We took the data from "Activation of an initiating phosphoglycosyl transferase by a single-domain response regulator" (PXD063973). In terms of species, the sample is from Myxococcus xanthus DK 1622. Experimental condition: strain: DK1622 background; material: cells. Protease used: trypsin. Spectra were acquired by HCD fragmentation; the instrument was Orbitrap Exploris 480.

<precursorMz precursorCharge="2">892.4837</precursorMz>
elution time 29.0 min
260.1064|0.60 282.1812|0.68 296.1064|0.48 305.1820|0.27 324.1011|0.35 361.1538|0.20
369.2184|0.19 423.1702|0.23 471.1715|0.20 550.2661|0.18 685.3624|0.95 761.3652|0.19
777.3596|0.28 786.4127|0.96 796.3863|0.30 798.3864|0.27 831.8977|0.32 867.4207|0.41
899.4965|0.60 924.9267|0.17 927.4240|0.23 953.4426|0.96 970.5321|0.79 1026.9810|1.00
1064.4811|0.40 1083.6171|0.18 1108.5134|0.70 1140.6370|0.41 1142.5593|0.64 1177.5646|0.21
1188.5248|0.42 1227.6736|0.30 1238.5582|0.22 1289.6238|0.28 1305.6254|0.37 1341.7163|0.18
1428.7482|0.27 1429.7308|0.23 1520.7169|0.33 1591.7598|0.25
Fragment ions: y6 (685.3624), y7 (786.4127), y8 (899.4965), y9 (970.5321), y10 (1083.6171), y11 (1140.6370), y12 (1227.6736), y13 (1341.7163), y14 (1428.7482)
Assignment: ELLSNSGLAITPADNLR
How sure: confident, 99%
Lower-ranked matches: none found
Elemental formula: C76H130N22O27
Calculated mass: 1782.9476 Da
Intensity explained: 29%
Bonds covered: 9 of 16
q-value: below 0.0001
Protein match: Succinate--CoA ligase [ADP-forming] subunit beta (sucC, Q1D6I9)
Residues: 359-375
Taxon: Myxococcus xanthus
Stretches of unproven order: E1-L3, P12-R17
Apparently also in the isolation window: VTVC(cam)YFGDAAASQGALHETFNMASK, 3+, precursor 892.41. Ions: y3 (305.1820), y5 (550.2661), y7 (798.3864), y8 (927.4240), y9 (1064.4811), y10 (1177.5646), y12 (1305.6254), y14 (1520.7169), y15 (1591.7598)